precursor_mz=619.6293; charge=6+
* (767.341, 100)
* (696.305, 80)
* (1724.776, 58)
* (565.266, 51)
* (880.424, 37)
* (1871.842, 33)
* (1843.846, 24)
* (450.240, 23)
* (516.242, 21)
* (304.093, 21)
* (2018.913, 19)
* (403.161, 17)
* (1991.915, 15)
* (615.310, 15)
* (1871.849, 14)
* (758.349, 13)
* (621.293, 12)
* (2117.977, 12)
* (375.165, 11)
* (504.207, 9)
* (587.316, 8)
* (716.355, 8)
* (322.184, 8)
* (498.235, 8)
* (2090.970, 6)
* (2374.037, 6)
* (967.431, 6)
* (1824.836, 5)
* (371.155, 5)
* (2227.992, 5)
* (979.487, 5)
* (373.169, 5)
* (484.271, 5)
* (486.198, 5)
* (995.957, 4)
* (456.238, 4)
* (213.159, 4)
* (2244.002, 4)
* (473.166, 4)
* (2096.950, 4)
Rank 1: IVMGDVTPASDLHHPFHLHGYDFFVIAMDQFR (0.90)
Modified residues: none | Precursor mass error: -11.7 ppm | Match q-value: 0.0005 | Order not shown by the fragments: I1-V2, M3-D5, P8-F24, F31-R32
Ion assignments: b(2) (213.159), internal MGD (304.093), y(2) (322.184), internal PASD (371.155), internal GDVT (373.169), y(6)-18^2 (375.165), internal VMGD (403.161), y(3) (450.240), b(5)-18 (498.235), b(5) (516.242), y(4) (565.266), a(6) (587.316), b(6) (615.310), internal PASDLH (621.293), y(5) (696.305), b(7) (716.355), y(6) (767.341), y(7) (880.424), y(8) (979.487)

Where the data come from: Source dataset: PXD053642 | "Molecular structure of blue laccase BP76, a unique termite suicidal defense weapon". The material is from Neocapritermes taracua. Recorded for this sample: material: purified blue laccase BP76 protein; extract: LysC and trypsin digest. Proteolysis: trypsin. Instrument = timsTOF SCP.